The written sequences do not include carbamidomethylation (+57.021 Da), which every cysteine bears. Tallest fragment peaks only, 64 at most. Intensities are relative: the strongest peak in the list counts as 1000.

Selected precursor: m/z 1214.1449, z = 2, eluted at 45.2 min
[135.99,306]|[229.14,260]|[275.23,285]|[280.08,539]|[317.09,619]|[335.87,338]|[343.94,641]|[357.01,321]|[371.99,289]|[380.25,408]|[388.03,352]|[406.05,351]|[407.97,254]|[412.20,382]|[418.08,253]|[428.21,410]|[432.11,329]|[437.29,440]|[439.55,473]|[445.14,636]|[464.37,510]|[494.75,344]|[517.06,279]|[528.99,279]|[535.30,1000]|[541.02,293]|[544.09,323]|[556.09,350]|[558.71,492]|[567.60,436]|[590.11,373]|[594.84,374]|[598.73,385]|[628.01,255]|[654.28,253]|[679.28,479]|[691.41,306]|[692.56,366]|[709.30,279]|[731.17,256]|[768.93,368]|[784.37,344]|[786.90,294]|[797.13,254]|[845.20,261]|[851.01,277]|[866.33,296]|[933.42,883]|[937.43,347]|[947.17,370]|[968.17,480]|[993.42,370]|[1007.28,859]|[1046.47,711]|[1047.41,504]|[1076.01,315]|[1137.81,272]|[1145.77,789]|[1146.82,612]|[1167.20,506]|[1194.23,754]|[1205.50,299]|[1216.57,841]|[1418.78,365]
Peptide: LDDYTTATQAMAVLSVLVAFGLK
P(correct): 99%
PTMs: none
Theoretical neutral mass: 2426.2767 Da
Error: -0.6 ppm
Intensity explained: 34%
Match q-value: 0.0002
From protein: Integrator complex subunit 7 (defl, Q9VT41)
Residues whose order the peaks leave open: L1-D2, Y4-T6, A7-Q9, A10-M11, S15-V18, G21-K23
Ions assigned:
317.09 y3
464.37 y4
535.30 y5
933.42 y9
1046.47 y10
1145.77 y11
1216.57 y12
1418.78 y14
229.14 b2
343.94 b3
709.30 b6
517.06 y5-H2O
851.01 y17-H2O++
590.11 b5-H2O
135.99 immonium Y
1047.41 y10 iso1
1146.82 y11 iso1

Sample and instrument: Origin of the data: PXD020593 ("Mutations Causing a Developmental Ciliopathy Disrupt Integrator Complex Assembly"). Species in the dataset: Drosophila melanogaster and Homo sapiens. Digest: trypsin. Spectra from Orbitrap Fusion. The fragment scans are low resolution (about ±0.5 m/z).